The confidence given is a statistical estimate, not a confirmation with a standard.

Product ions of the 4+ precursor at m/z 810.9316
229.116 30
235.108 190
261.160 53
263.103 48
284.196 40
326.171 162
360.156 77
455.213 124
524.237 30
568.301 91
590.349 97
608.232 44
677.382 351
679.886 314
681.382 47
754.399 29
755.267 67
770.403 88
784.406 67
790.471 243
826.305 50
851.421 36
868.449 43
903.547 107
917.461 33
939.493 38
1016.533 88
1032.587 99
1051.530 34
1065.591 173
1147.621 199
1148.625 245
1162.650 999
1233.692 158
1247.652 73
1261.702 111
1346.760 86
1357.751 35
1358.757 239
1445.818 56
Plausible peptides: {"AIVENLNNAQLDSNAEVVIAPPALYLDFVK": "strong, 90%"}
PTMs: none; Calculated monoisotopic mass: 3239.7078 Da; Precursor error: -3.2 ppm; Backbone bonds with an ion: 9 of 29; Protein's organism: Sordaria macrospora
Explained peaks: 1065.591 = y9, 1162.650 = y10, 1233.692 = y11, 1346.760 = y12, 1445.818 = y13, 284.196 = b3, 754.399 = b7, 868.449 = b8, 939.493 = b9, 851.421 = b8-NH3
Likely co-fragmented peptide: DFPLDELLSATTLGK/2 at m/z 810.43, with 263.103 = b2, 360.156 = b3, 590.349 = y6, 677.382 = y7, 903.547 = y9, 1032.587 = y10, 1147.621 = y11, 1357.751 = y13

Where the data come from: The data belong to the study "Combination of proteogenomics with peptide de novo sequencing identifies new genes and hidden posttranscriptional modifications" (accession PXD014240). The analysed material came from Sordaria macrospora. Recorded for this sample: strain: R19027 (wild type); genotype: wild type; genome: PRJNA391581; material: mycelium; time: 7 days; medium: BMM liquid medium; method: trypsin digestion, pH 8. Protease: trypsin.